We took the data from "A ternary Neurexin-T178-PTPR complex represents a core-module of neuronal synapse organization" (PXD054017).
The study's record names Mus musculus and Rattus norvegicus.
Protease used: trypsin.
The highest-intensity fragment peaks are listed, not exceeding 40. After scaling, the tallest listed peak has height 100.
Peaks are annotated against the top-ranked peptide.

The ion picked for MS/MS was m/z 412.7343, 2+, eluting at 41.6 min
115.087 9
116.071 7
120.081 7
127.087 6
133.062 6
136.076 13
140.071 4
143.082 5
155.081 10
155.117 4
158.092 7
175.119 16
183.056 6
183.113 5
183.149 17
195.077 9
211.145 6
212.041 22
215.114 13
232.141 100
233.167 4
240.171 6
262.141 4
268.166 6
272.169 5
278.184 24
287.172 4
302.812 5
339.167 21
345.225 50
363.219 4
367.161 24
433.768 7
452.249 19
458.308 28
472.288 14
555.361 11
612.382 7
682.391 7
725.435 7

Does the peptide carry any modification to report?
Yes. To be listed: cyclisation to pyroglutamate on the N-terminus.

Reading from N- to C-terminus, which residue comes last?
R (arginine).

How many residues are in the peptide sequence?
It contains 8 residues.

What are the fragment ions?
175.119 → y1+ +R
232.141 → y2+ +G
345.225 → y3+ +I
458.308 → y4+ +L
555.361 → y5+ +P
278.184 → y5++
612.382 → y6+ +G
367.161 → b4+
158.092 → y1-NH3+
215.114 → y2-NH3+
195.077 → b2-H2O+
339.167 → a4+
127.087 → internal GP-CO
155.081 → internal GP
183.149 → internal PL-CO
211.145 → internal PL
268.166 → internal GPL

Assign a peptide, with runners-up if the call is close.
1. [Gln->pyro-Glu]-QTGPLIGR [0.99]

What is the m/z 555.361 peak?
The identity of the m/z 555.361 peak is y5+: the last 5 residues (PLIGR), charge 1+.

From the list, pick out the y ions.
y1, y2, y3, y4, y5 and y6.